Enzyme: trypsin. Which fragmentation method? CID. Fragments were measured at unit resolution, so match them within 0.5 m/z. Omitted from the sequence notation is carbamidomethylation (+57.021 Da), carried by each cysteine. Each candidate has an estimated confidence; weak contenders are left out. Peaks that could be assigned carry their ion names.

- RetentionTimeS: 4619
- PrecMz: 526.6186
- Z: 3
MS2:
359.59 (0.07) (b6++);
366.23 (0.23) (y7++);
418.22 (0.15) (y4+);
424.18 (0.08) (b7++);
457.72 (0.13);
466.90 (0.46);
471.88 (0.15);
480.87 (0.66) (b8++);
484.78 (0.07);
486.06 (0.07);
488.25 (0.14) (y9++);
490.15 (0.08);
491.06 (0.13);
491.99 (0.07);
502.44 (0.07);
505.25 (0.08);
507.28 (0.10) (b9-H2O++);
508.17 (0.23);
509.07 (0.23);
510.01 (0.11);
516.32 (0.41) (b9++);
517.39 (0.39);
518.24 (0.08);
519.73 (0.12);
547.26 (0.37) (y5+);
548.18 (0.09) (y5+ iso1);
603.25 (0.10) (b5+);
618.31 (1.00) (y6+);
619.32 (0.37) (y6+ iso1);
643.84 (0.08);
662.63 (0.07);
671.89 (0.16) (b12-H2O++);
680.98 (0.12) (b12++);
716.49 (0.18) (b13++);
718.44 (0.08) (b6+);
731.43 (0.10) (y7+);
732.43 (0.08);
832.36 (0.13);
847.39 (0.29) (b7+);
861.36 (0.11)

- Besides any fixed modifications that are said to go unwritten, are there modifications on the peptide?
  Modifications to report: none.

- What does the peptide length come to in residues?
  The peptide has 14 residues.

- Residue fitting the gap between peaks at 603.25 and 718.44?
  The residue mass of aspartate (D) is 115.03, which matches the gap of 115.19.

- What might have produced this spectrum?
  FKDLVDEIAESLAK (secure)

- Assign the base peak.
  Assignment for m/z 618.31: y6+, i.e. the last 6 residues (AESLAK), charge 1+.

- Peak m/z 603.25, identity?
  Peak at m/z 603.25, assigned b5+: the first 5 residues (FKDLV), charge 1+.

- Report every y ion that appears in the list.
  y4, y5, y6, y7 and y9.